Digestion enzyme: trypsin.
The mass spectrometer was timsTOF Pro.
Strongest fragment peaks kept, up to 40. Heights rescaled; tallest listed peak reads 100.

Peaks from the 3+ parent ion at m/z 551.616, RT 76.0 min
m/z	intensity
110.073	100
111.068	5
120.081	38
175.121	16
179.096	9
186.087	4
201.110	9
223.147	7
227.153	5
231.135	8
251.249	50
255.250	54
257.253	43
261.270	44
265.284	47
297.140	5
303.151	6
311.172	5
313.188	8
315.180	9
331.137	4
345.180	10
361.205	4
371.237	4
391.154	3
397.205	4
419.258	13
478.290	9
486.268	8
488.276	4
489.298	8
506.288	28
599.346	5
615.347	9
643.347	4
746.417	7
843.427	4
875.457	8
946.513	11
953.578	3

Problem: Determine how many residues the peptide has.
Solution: A total of 11 residues.

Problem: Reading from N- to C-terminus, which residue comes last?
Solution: Arginine [R].

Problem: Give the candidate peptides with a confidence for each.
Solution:
1) (tmtpro)-NSHAEFLDIM(ox)R	95%

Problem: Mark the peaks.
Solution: 110.073 (imm(H)); 120.081 (imm(F)); 175.121 (y1); 371.237 (y3-CH4SO); 419.258 (b1); 478.290 (a2); 486.268 (y4-CH4SO); 488.276 (b2-H2O); 506.288 (b2); 599.346 (y5-CH4SO); 615.347 (a3); 643.347 (b3); 746.417 (y6-CH4SO); 843.427 (b5); 875.457 (y7-CH4SO)

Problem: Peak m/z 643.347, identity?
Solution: Peak at m/z 643.347, assigned b3: the first 3 residues (NSH), charge 1+.

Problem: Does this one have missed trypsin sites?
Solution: No site was missed.